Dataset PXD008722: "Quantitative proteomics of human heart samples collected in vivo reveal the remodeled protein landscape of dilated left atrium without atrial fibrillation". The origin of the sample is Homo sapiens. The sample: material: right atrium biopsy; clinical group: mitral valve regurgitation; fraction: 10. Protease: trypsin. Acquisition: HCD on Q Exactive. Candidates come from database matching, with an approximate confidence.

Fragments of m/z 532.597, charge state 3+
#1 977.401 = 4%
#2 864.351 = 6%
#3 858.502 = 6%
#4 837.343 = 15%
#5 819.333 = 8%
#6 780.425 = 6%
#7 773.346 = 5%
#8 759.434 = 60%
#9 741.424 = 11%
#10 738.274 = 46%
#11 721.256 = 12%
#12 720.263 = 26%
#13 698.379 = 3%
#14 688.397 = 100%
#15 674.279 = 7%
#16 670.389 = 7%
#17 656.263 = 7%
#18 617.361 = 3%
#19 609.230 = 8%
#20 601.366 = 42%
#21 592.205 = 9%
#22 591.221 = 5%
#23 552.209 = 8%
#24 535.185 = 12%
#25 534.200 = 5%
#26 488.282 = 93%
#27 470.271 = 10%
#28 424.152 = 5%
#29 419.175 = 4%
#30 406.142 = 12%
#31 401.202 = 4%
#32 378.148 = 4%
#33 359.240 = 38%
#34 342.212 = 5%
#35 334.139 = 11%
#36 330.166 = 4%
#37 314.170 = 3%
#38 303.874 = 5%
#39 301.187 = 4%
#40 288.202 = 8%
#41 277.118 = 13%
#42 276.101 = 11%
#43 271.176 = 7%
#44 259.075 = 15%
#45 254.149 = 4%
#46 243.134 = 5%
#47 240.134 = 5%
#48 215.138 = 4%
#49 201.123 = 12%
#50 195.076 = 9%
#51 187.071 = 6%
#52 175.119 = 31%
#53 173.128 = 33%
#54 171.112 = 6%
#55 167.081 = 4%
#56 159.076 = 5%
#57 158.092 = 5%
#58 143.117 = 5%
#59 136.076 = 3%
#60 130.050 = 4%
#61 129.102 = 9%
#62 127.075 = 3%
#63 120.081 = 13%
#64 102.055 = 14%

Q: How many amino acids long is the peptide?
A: Residues: 14.

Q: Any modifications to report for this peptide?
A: Yes. To report: oxidation on M2.

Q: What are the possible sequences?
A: QM[+15.9949]FEGEVASLEALR [confident]

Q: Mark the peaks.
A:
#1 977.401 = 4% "b9-H2O"
#2 864.351 = 6% "unassigned"
#3 858.502 = 6% "y8"
#4 837.343 = 15% "b7"
#5 819.333 = 8% "b7-H2O"
#6 780.425 = 6% "unassigned"
#7 773.346 = 5% "b7-CH4SO"
#8 759.434 = 60% "y7"
#9 741.424 = 11% "y7-H2O"
#10 738.274 = 46% "b6"
#11 721.256 = 12% "unassigned"
#12 720.263 = 26% "b6-H2O"
#13 698.379 = 3% "unassigned"
#14 688.397 = 100% "y6"
#15 674.279 = 7% "b6-CH4SO"
#16 670.389 = 7% "y6-H2O"
#17 656.263 = 7% "unassigned"
#18 617.361 = 3% "unassigned"
#19 609.230 = 8% "b5"
#20 601.366 = 42% "y5"
#21 592.205 = 9% "b5-NH3"
#22 591.221 = 5% "b5-H2O"
#23 552.209 = 8% "b4"
#24 535.185 = 12% "b4-NH3"
#25 534.200 = 5% "b4-H2O"
#26 488.282 = 93% "y4"
#27 470.271 = 10% "y4-H2O"
#28 424.152 = 5% "int M[+15.9949]FE"
#29 419.175 = 4% "unassigned"
#30 406.142 = 12% "b3-NH3"
#31 401.202 = 4% "int ASLE"
#32 378.148 = 4% "unassigned"
#33 359.240 = 38% "y3"
#34 342.212 = 5% "y3-NH3"
#35 334.139 = 11% "int FEG"
#36 330.166 = 4% "int SLE"
#37 314.170 = 3% "int LEA"
#38 303.874 = 5% "unassigned"
#39 301.187 = 4% "y5^2"
#40 288.202 = 8% "y2"
#41 277.118 = 13% "int FE"
#42 276.101 = 11% "b2"
#43 271.176 = 7% "y2-NH3"
#44 259.075 = 15% "b2-NH3"
#45 254.149 = 4% "unassigned"
#46 243.134 = 5% "int LE"
#47 240.134 = 5% "unassigned"
#48 215.138 = 4% "int LE-CO"
#49 201.123 = 12% "int SL"
#50 195.076 = 9% "unassigned"
#51 187.071 = 6% "int EG"
#52 175.119 = 31% "y1"
#53 173.128 = 33% "int SL-CO"
#54 171.112 = 6% "int VA"
#55 167.081 = 4% "unassigned"
#56 159.076 = 5% "int AS"
#57 158.092 = 5% "y1-NH3"
#58 143.117 = 5% "int VA-CO"
#59 136.076 = 3% "unassigned"
#60 130.050 = 4% "unassigned"
#61 129.102 = 9% "unassigned"
#62 127.075 = 3% "unassigned"
#63 120.081 = 13% "Imm-F"
#64 102.055 = 14% "Imm-E"

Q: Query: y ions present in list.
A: y1, y2, y3, y4, y5, y6, y7 and y8.

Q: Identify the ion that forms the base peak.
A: The m/z 688.397 peak is y6, meaning the last 6 residues (SLEALR), charge 1+.

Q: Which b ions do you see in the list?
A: b2, b4, b5, b6 and b7.